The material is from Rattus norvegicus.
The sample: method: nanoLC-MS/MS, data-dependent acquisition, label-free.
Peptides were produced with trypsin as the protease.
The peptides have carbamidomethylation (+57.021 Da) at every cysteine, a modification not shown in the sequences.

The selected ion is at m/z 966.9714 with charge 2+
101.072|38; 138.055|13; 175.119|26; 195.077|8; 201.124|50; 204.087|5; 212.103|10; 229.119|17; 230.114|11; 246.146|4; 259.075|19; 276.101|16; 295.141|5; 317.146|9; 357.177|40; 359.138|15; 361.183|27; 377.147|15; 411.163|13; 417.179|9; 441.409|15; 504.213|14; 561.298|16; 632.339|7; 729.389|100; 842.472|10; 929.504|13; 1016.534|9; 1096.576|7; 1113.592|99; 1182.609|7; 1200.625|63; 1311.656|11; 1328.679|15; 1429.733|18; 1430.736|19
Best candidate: DIQM[+15.9949]TQSPSSLPASLGER
Estimated confidence: high, 99%
Mods: oxidation on M4
Molecular formula: C79H133N23O31S
Monoisotopic mass: 1931.9259 Da
Protein: Ig-like domain-containing protein (ENSRNOG00000066082, A0A8I5ZXY4)
Neutral mass: 1931.928 Da
Residues whose order the peaks leave open: D1-I2, S14-L15, G16-E17
Assigned peaks: y7 = 729.39, y11 = 1113.59, y12 = 1200.63, a2 = 201.12, b3 = 357.18, imm. Q = 101.07, y3 = 361.18, y1 = 175.12, y14 isotope = 1430.74, y14 = 1429.73, b2 = 229.12, QM[+15.9949] internal = 276.10, y5 = 561.30, QM[+15.9949]T internal = 377.15, y13 = 1328.68, QM[+15.9949]T-H2O internal = 359.14, b4 = 504.21, y9 = 929.50, y13-NH3 = 1311.66, TQ internal = 230.11, y8 = 842.47, TQ-H2O internal = 212.10, y10 = 1016.53, TQS internal = 317.15, y11-NH3 = 1096.58, y12-H2O = 1182.61, y6 = 632.34